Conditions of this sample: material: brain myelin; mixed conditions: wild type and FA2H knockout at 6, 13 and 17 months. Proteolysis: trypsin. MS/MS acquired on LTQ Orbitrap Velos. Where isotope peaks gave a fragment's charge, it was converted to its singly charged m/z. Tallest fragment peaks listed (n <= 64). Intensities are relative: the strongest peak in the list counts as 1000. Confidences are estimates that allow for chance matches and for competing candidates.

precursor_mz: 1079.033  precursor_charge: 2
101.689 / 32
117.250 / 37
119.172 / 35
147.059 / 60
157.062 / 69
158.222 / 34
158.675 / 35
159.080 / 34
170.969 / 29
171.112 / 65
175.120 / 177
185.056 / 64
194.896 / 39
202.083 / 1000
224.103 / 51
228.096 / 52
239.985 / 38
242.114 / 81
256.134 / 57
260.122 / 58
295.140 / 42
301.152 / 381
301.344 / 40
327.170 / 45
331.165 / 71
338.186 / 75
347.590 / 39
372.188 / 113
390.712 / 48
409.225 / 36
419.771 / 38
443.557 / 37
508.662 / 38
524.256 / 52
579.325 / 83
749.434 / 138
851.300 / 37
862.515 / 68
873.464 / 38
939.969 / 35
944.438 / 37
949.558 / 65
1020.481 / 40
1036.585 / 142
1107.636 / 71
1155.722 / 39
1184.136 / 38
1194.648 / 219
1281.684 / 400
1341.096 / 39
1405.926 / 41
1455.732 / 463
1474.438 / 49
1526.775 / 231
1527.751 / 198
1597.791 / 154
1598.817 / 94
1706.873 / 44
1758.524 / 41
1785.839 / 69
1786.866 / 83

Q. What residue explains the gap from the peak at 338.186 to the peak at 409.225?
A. Difference 71.039, in line with alanine (A) (residue mass 71.037).

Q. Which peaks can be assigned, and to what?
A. b(2) at 202.083 | y(14) at 1455.732 | y(13) at 1281.684 | b(3) at 301.152 | y(15) at 1526.775 | y(12) at 1194.648 | y(1) at 175.120 | y(16) at 1597.791 | y(10) at 1036.585 | y(7) at 749.434 | b(4) at 372.188 | y(5) at 579.325 | y(2) at 338.186 | internal-ASTA at 331.165 | y(11) at 1107.636 | y(8) at 862.515 | internal-VA at 171.112 | y(9) at 949.558 | b(2)-NH3 at 185.056 | y(3) at 409.225

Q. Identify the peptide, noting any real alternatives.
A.
1. SNVASTAAC[+71.0371]SSASSLGLGLAYR, probability 99%

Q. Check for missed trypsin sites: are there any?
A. None present.

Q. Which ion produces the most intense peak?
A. Peak at m/z 202.083, assigned b(2): the first 2 residues (SN), charge 1+.

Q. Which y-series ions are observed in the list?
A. y1, y2, y3, y5, y7, y8, y9, y10, y11, y12, y13, y14, y15 and y16.

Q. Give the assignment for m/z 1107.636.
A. Assignment for m/z 1107.636: y(11), i.e. the last 11 residues (ASSLGLGLAYR), charge 1+.